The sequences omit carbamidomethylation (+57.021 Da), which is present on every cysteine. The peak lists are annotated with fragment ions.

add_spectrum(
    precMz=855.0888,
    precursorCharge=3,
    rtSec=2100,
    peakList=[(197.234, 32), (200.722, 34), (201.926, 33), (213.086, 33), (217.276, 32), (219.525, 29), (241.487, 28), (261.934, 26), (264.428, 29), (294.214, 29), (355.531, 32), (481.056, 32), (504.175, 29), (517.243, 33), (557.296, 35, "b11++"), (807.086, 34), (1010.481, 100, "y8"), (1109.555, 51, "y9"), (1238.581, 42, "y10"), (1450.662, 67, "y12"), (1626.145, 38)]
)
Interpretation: TGKDGQGKIDLPDEVDLNTQYEK (60%)
Precursor neutral mass: 2562.245 Da

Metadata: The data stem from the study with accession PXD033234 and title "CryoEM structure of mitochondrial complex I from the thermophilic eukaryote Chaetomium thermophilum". The sample under study is from Thermochaetoides thermophila. Mitochondrial complex I was purified from the thermophilic fungus Chaetomium thermophilum for a cryo-EM structure study. A single proteomic run checks the protein composition of the purified complex. Digestion: trypsin. Fragmentation: HCD; instrument: Orbitrap Fusion Lumos.